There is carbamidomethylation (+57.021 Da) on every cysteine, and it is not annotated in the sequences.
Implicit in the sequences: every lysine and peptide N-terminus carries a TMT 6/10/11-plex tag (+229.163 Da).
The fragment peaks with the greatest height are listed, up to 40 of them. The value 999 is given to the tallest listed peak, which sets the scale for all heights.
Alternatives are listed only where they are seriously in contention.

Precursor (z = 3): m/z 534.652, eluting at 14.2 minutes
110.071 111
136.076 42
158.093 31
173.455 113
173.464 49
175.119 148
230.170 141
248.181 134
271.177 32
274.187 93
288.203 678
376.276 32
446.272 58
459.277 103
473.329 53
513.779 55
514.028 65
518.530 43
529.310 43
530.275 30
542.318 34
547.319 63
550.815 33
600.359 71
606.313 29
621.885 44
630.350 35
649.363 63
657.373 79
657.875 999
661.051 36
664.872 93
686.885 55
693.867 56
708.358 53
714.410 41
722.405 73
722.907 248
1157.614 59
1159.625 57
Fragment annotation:
y(1) +R: 175.119
y(2) +L: 288.203
y(8)^2+: 630.350
b(6)^2+: 600.359
b(7)^2+ +D: 657.875
b(8)^2+ +L: 714.410
y(1)-NH3: 158.093
y(2)-NH3: 271.177
b(7)-NH3^2+: 649.363
whole tag: 230.170
Possible peptides:
  LKQQNEDLR, 98%
Calculated mass: 1600.9302 Da
Intensity explained: 52%
Taxon: Homo sapiens
Neutral mass: 1600.934 Da

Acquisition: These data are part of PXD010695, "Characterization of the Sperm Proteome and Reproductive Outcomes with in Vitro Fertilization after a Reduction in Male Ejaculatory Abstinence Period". Origin (species): Homo sapiens. The study asks why semen from a short ejaculatory abstinence gives better sperm quality and IVF outcomes. Normal men gave a semen sample after 3–7 days of abstinence and a second one after 1–3 hours, and sperm proteomes and protein lysine modifications were compared between the two abstinence periods. Enzyme: trypsin. Setup: Orbitrap Fusion, HCD.